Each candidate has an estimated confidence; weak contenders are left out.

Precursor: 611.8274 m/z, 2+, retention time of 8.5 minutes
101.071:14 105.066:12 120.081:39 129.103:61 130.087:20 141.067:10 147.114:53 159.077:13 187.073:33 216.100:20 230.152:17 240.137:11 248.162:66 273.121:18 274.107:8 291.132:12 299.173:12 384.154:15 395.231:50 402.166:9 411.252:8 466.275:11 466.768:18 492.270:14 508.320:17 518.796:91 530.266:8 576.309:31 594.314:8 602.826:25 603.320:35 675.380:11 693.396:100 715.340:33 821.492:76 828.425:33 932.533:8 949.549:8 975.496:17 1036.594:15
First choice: ADSQKGQIFTK (confidence 99%)
Modifications: none | Molecular formula: C53H87N15O18 | Calculated mass: 1221.6354 Da | Precursor error: +4.0 ppm | Bonds covered: 9 of 10 | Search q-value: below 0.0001 | Taxon: Acididesulfobacillus acetoxydans | Measured neutral mass: 1221.640 Da | Residues whose order the peaks leave open: G6-Q7
Fragment annotation: {"Imm-Q": 101.071, "Imm-F": 120.081, "y1-H2O": 129.103, "y1-NH3": 130.087, "y1": 147.114, "a2": 159.077, "b2": 187.073, "int(SQ)": 216.100, "y2-H2O": 230.152, "y2": 248.162, "b3": 274.107, "int(GQI)": 299.173, "b4-H2O": 384.154, "y3": 395.231, "b4": 402.166, "y7++": 411.252, "y8-H2O++": 466.275, "y8-NH3++": 466.768, "y4": 508.320, "y9++": 518.796, "y10++": 576.309, "prec-H2O++": 602.826, "prec-NH3++": 603.320, "y6-H2O": 675.380, "y6": 693.396, "b7": 715.340, "y7": 821.492, "b8": 828.425, "y8-NH3": 932.533, "y8": 949.549, "b9": 975.496, "y9": 1036.594}

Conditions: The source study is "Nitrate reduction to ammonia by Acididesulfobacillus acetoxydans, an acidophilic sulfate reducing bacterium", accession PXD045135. The sample material stems from Acididesulfobacillus acetoxydans. Conditions of this sample: strain: DSM 29876; material: cells; medium: anoxic basal medium with glycerol and yeast extract; time: mid-exponential phase; treatment: sulfate as electron acceptor (20 mM sulfate). Peptides were produced with trypsin as the protease. The spectra come from Orbitrap Exploris 480, and fragmentation was by HCD.